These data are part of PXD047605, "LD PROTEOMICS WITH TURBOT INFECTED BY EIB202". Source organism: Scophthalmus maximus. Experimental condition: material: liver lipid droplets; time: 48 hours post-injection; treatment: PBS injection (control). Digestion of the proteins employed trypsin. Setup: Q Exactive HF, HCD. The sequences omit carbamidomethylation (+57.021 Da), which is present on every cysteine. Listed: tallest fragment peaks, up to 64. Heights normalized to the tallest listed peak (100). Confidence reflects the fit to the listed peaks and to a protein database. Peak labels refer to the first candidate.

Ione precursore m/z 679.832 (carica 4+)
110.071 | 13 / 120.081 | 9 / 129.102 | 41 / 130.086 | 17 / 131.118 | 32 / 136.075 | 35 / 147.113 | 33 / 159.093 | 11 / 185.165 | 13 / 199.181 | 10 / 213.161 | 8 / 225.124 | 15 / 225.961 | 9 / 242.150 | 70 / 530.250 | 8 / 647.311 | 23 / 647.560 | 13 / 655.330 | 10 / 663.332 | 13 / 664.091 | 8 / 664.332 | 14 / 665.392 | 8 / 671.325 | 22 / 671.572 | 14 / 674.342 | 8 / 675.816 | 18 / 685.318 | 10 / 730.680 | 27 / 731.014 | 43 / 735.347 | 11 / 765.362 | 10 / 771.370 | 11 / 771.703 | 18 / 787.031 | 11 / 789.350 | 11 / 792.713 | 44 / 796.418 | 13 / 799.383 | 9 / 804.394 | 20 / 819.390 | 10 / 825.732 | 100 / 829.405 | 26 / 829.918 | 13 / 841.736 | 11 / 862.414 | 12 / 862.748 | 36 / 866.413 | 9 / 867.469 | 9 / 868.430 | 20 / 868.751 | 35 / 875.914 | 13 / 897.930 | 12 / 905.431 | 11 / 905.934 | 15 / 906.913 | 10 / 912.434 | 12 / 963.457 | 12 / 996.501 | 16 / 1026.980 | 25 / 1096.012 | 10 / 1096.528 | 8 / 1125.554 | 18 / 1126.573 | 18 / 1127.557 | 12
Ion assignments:
- 147.113: y1
- 665.392: y5
- 796.418: y6
- 867.469: y7
- 996.501: y8
- 1125.554: y9
- 829.405: y14^2
- 897.930: y15^2
- 1026.980: y17^2
- 730.680: y18^3
- 792.713: y19^3
- 825.732: y20^3
- 868.430: y21^3
- 242.150: b2
- 530.250: b8^2
- 765.362: b19^3
- 129.102: y1-H2O
- 130.086: y1-NH3
- 225.124: b2-NH3
- 905.431: b7-NH3
- 110.071: H immonium
- 136.075: Y immonium
- 159.093: W immonium
- 731.014: y18^3+i
Candidate: IQVWHEEHGSM[Oxidation]LKEEAMIEYLK
ID confidence: secure, 99%
Other possibilities: none
Mods: oxidation on M11; Calculated mass: 2715.3037 Da; Share of listed intensity explained: 53%; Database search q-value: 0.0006; Residues the ladder does not order: G9-K13, I18-E19, Y20-L21